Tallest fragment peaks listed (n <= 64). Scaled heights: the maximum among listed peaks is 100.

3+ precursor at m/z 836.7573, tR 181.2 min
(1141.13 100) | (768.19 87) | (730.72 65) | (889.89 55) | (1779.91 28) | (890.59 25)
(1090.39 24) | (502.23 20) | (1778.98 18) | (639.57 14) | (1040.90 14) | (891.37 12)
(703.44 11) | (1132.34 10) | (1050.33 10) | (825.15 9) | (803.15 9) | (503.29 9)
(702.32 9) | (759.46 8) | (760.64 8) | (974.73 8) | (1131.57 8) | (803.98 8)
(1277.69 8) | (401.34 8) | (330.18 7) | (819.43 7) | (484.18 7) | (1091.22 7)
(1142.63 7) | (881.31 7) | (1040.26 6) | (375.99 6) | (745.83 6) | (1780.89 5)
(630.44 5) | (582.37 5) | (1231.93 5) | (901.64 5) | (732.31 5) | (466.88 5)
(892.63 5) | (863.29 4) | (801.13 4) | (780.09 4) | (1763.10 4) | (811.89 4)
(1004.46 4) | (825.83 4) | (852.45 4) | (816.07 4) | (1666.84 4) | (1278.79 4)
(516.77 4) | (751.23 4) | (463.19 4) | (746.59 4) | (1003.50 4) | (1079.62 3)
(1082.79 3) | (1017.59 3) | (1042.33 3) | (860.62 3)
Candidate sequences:
- [TMT6plex]-EETLTSC[Carbamidomethyl]NIQEMLPGFVTPL, probability 0.90
Mods: a TMT 6/10/11-plex tag on the N-terminus and carbamidomethylation on C7
Elemental formula: C107[13C]4H179N24[15N]O36S2
Theoretical neutral mass: 2507.2491 Da
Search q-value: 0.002
From protein: Phosphoenolpyruvate synthase (PAPYR_4455, A0ABQ8UQ76)
Location: 1137-1156
Specificity: one end was not made by the enzyme
Order not fixed by the main ion series: E1-L4, T5-S6, N8-I9, M12-L13, P14-F16, T18-L20
Matched peaks: 330.18 [y3], 639.57 [b9^2], 702.32 [b4], 703.44 [b10^2], 730.72 [y7], 768.19 [b11^2], 889.89 [b13^2], 890.59 [b6], 974.73 [y9], 1040.90 [b16^2], 1050.33 [b7], 1090.39 [b17^2], 1277.69 [b9], 1278.79 [b9 iso1], 1778.98 [b13]

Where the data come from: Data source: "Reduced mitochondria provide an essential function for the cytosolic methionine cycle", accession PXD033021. Sample organism: Paratrimastix pyriformis. Sample details: material: cells; tmt channels: differential centrifugation subcellular fractions (LOPIT). Digestion: trypsin. Instrument: Orbitrap Fusion; fragmentation: CID. Fragment masses are of low resolution, good to about 0.5 m/z.